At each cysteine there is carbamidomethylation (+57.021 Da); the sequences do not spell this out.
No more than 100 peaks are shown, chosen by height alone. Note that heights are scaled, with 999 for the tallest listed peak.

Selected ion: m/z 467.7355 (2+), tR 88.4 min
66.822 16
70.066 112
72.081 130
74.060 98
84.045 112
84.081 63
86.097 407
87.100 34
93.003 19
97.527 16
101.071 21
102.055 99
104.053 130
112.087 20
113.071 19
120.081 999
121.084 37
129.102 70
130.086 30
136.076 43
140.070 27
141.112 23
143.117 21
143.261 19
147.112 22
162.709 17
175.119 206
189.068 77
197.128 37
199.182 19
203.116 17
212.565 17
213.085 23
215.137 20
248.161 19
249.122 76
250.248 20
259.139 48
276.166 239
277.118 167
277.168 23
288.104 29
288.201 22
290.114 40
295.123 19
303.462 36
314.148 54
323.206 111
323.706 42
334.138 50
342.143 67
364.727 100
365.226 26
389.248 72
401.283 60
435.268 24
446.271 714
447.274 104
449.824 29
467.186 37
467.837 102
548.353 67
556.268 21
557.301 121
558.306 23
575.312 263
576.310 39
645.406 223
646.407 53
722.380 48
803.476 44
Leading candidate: (-17.03)-QTFEGLTR
Chance of being right: 0.99
Modified residues: cyclisation to pyroglutamate on the N-terminus
Error: +0.9 ppm
Bonds covered: 6 of 7
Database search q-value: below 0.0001
From protein: Oligopeptide ABC transporter (Binding lipoprotein) (BATR1942_03350, A0ABM5LUU7)
Location: 69-76
Organism: Bacillus atrophaeus
Observed mass: 933.456 Da
Order not fixed by the main ion series: Q1-T2
Assigned peaks: 175.119 is y1 | 276.166 is y2 | 389.248 is y3 | 446.271 is y4 | 575.312 is y5 | 722.380 is y6 | 213.085 is b2 | 259.139 is y2-NH3 | 557.301 is y5-H2O | 342.143 is b3-H2O | 84.045 is a1 | 197.128 is LT-H2O internal | 215.137 is LT internal | 249.122 is TF internal | 277.118 is FE internal | 334.138 is FEG internal | 74.060 is T immonium | 86.097 is L/I immonium | 101.071 is Q immonium | 102.055 is E immonium | 112.087 is R-NH3 immonium | 120.081 is F immonium | 87.100 is L/I immonium isotope | 121.084 is F immonium isotope | 277.168 is y2 isotope | 447.274 is y4 isotope | 558.306 is y5-H2O isotope

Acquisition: The sample was taken from Bacillus atrophaeus ATCC 9372. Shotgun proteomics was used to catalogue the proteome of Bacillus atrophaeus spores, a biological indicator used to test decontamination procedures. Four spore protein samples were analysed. Experimental condition: strain: ATCC 9372; material: spores; extract: SDS-PAGE single band, trypsin digest. Proteins were subjected to digestion with trypsin. Note that the instrument was Q Exactive HF.